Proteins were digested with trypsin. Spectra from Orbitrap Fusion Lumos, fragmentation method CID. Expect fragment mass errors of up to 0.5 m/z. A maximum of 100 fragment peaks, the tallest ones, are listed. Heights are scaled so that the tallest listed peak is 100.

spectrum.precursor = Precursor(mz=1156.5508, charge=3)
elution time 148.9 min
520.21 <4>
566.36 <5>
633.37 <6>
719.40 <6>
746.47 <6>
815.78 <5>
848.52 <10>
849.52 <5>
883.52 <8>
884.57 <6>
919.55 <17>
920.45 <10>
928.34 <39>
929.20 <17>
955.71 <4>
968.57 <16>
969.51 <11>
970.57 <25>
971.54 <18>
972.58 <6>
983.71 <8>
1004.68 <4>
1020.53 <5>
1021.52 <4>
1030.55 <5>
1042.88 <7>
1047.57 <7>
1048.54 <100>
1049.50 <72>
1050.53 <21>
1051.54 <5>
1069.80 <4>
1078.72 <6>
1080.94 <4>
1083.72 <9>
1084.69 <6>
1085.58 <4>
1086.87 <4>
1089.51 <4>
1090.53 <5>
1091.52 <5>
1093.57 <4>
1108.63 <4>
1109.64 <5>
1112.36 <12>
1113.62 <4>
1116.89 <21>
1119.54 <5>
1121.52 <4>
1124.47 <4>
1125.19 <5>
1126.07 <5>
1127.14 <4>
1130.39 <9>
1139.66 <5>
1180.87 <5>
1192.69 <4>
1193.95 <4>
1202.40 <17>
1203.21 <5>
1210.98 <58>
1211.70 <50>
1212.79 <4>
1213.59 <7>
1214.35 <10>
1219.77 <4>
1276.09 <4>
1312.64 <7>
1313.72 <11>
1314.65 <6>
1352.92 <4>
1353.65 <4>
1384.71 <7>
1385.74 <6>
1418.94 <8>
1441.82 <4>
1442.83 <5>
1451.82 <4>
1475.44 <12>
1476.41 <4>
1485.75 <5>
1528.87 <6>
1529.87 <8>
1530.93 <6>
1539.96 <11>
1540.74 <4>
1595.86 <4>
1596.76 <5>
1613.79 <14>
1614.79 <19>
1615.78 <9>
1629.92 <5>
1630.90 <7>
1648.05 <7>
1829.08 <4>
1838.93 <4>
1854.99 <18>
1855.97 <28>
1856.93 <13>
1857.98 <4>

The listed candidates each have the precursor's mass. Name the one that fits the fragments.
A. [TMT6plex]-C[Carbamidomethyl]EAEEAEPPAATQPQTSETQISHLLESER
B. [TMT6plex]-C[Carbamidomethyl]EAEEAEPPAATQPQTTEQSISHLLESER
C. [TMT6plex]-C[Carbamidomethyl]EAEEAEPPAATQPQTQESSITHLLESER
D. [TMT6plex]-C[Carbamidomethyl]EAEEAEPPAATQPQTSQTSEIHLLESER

Select A ([TMT6plex]-C[Carbamidomethyl]EAEEAEPPAATQPQTSETQISHLLESER). The b and y ions that match come to 28 for A, 25 for B, 23 for C and 26 for D.

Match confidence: 99%
Peak identities:
| m/z | ion |
|---|---|
| 633.37 | y5+ |
| 746.47 | y6+ |
| 883.52 | y7+ |
| 970.57 | y8+ |
| 1083.72 | y9+ |
| 1211.70 | y10+ |
| 1441.82 | y12+ |
| 1528.87 | y13+ |
| 1629.92 | y14+ |
| 1854.99 | y16+ |
| 928.34 | y16++ |
| 1113.62 | y20++ |
| 1210.98 | y22++ |
| 1475.44 | y27++ |
| 1539.96 | y28++ |
| 719.40 | b4+ |
| 848.52 | b5+ |
| 1048.54 | b7+ |
| 1313.72 | b10+ |
| 1384.71 | b11+ |
| 1485.75 | b12+ |
| 1613.79 | b13+ |
| 1838.93 | b15+ |
| 1030.55 | b7-H2O+ |
| 1595.86 | b13-H2O+ |
| 849.52 | b5+ 13C |
| 971.54 | y8+ 13C |
| 1049.50 | b7+ 13C |
| 1084.69 | y9+ 13C |
| 1212.79 | y10+ 13C |
| 1314.65 | b10+ 13C |
| 1385.74 | b11+ 13C |